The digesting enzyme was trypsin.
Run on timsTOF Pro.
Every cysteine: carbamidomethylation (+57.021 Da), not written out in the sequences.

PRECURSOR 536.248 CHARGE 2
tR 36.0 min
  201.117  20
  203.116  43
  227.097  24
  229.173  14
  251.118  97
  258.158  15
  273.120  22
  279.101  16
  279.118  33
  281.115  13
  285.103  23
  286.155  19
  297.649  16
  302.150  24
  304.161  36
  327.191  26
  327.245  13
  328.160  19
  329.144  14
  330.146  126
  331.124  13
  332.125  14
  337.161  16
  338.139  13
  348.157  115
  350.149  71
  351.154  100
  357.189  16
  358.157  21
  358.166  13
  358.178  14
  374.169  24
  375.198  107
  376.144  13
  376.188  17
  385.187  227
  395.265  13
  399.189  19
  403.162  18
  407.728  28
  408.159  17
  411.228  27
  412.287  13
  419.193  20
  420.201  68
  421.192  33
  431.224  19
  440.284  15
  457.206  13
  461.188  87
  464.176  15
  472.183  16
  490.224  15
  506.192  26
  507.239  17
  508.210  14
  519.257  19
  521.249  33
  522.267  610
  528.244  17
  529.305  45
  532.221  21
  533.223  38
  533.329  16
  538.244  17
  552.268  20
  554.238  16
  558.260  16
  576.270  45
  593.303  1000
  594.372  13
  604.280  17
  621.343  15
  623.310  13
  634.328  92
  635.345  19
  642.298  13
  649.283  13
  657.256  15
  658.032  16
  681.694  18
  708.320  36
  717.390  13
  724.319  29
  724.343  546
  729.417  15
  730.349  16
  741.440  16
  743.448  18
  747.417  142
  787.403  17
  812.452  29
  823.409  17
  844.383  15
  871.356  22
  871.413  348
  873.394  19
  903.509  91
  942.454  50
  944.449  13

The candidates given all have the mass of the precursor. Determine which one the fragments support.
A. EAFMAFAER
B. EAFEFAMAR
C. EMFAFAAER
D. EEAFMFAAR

A.

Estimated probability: 0.99
Peak identities: 304.161 -> y2 +ER, 375.198 -> y3 +A, 522.267 -> y4 +F, 593.303 -> y5 +A, 724.343 -> y6 +M, 871.413 -> y7 +F, 942.454 -> y8 +A, 348.157 -> b3 +EAF, 286.155 -> y2-18, 357.189 -> y3-18, 330.146 -> b3-18, 461.188 -> b4-18, 532.221 -> b5-18, 279.118 -> internal FM, 419.193 -> internal AFAE, 421.192 -> internal AFMA